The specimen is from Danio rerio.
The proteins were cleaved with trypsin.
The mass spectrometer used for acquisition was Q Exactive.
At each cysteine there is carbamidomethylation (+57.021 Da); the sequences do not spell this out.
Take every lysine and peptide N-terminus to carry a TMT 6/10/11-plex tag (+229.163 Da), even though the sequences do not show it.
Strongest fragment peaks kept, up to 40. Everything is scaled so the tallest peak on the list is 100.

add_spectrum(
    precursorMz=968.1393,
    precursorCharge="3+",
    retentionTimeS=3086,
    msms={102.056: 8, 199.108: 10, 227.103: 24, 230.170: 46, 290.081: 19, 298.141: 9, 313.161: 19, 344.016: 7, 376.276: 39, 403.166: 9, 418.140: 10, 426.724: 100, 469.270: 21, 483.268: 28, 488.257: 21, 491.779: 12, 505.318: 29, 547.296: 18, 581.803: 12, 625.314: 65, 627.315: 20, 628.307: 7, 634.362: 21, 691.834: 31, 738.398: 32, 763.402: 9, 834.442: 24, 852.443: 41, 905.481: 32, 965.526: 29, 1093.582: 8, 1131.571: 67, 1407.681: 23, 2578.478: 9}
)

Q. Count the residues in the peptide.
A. Its length is 20 residues.

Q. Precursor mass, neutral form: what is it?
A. 2901.396 Da, where the mass equals 3 times (m/z − 1.00728).

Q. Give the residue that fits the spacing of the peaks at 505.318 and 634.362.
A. The spacing of 129.044 matches glutamate (E), whose residue mass is 129.043.

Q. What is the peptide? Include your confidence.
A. EEHLNIQCEIFEPEAAEEEK
Confidence in the match: almost certain
Also possible: none

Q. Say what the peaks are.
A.
* 376.28 = y_1
* 505.32 = y_2
* 634.36 = y_3
* 763.40 = y_4
* 834.44 = y_5
* 905.48 = y_6
* 1131.57 = y_8
* 1407.68 = y_10
* 488.26 = b_2
* 625.31 = b_3
* 313.16 = b_3++
* 738.40 = b_4
* 852.44 = b_5
* 426.72 = b_5++
* 965.53 = b_6
* 483.27 = b_6++
* 1093.58 = b_7
* 547.30 = b_7++
* 627.32 = b_8++
* 691.83 = b_9++
* 199.11 = EP-CO internal
* 227.10 = EP internal
* 290.08 = CE internal
* 298.14 = PEA internal
* 403.17 = CEI internal
* 418.14 = QCE internal
* 102.06 = imm(E)
* 230.17 = whole tag

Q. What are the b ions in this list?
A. b2, b3, b4, b5, b6, b7, b8 and b9.

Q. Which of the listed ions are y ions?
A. y1, y2, y3, y4, y5, y6, y8 and y10.

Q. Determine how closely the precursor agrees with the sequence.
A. Theory gives m/z 968.1442; the error is then -5.1 ppm.

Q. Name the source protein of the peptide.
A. Fetuin B (fetub, E7FE90), residues 246 to 265.